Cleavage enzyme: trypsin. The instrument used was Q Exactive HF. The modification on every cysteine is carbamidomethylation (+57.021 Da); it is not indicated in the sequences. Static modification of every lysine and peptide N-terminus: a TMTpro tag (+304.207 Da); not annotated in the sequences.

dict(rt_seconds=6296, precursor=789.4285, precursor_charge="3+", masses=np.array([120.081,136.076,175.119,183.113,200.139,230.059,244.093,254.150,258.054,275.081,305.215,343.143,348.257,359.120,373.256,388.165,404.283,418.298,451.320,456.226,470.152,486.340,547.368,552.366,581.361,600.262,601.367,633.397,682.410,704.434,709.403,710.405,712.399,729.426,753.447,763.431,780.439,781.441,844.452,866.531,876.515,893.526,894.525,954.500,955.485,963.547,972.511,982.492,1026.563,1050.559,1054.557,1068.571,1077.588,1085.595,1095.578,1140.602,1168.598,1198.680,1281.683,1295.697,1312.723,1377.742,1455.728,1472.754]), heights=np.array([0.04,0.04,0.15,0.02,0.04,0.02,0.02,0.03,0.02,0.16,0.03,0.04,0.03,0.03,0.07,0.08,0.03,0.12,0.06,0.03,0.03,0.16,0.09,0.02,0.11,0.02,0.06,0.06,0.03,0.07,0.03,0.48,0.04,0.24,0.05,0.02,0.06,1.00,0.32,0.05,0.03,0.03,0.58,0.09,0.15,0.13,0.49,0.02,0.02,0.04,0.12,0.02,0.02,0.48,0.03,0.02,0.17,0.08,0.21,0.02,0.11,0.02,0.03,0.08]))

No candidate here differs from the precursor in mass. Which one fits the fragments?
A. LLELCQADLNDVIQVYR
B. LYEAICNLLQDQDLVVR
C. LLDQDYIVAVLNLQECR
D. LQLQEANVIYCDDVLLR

LYEAICNLLQDQDLVVR, listed as B.

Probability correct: 99%
Annotated peaks: 175.119: y1, 373.256: y3, 486.340: y4, 601.367: y5, 729.426: y6, 844.452: y7, 972.511: y8, 1085.595: y9, 1198.680: y10, 1312.723: y11, 1472.754: y12, 418.298: b1, 581.361: b2, 710.405: b3, 781.441: b4, 894.525: b5, 1054.557: b6, 1168.598: b7, 1281.683: b8, 712.399: y6-NH3, 954.500: y8-H2O, 955.485: y8-NH3, 1068.571: y9-NH3, 1295.697: y11-NH3, 1455.728: y12-NH3, 763.431: b4-H2O, 876.515: b5-H2O, 1377.742: b9-NH3, 682.410: a3, 753.447: a4, 866.531: a5, 1026.563: a6, 1140.602: a7, 244.093: internal-QD, 275.081: internal-CN, 359.120: internal-DQD, 388.165: internal-ICN, 136.076: immonium Y, 305.215: intact tag